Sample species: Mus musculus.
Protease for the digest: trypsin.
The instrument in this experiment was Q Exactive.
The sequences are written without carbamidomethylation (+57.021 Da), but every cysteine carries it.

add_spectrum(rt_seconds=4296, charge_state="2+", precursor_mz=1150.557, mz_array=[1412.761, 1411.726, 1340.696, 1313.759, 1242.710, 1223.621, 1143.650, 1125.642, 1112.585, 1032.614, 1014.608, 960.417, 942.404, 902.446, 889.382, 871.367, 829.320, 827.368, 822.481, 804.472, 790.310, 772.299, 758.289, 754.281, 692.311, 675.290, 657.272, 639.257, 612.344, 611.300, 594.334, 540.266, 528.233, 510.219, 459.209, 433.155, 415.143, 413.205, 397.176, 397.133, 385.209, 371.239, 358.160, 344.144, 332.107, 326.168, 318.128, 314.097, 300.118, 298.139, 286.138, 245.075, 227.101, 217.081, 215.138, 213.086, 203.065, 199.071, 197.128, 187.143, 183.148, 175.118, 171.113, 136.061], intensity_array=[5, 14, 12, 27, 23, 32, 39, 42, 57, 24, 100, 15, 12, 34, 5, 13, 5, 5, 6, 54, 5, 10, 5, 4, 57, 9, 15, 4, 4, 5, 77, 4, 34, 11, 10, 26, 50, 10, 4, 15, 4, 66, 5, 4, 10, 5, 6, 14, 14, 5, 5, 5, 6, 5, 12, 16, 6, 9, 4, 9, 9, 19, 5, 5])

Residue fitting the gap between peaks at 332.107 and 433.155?
The peaks are 101.048 apart, matching threonine (T) with residue mass 101.048.

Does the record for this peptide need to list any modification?
Yes, phosphorylation on S18.

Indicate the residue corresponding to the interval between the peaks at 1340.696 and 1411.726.
Here the gap is 71.030, a match for alanine (A) with its residue mass of 71.037.

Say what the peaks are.
171.113 internal VA, 175.118 y1, 187.143 internal TI-CO, 197.128 internal PV, 199.071 internal SE-H2O, 203.065 b2, 215.138 internal TI, 217.081 internal SE, 227.101 internal EP, 245.075 internal ED, 286.138 internal DVA, 300.118 internal SET-H2O, 314.097 b3-H2O, 318.128 internal SET, 326.168 internal VEP, 332.107 b3, 344.144 internal EDV, 358.160 internal IED, 371.239 y3, 385.209 internal DVAV, 415.143 b4-H2O, 433.155 b4, 459.209 internal TIED, 528.233 b5-H2O, 594.334 y6-H3PO4, 657.272 b6-H2O, 692.311 y6, 772.299 b7-H2O, 790.310 b7, 804.472 y8-H3PO4, 871.367 b8-H2O, 889.382 b8, 902.446 y8, 942.404 b9-H2O, 960.417 b9, 1014.608 y10-H3PO4, 1112.585 y10, 1143.650 y11-H3PO4, 1223.621 y11-H2O, 1242.710 y12-H3PO4, 1313.759 y13-H3PO4, 1340.696 y12, 1411.726 y13

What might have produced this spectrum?
DSETIEDVAVEPLPLPGS[+79.9663]PVR (prob. 99%)

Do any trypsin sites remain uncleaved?
No, none.

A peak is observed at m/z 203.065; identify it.
m/z 203.065, ion b2, the first 2 residues (DS), charge 1+.

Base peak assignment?
m/z: 1014.608 | Ion: y10-H3PO4 | Description: the last 10 residues (PLPLPGSPVR), charge 1+ after loss of phosphoric acid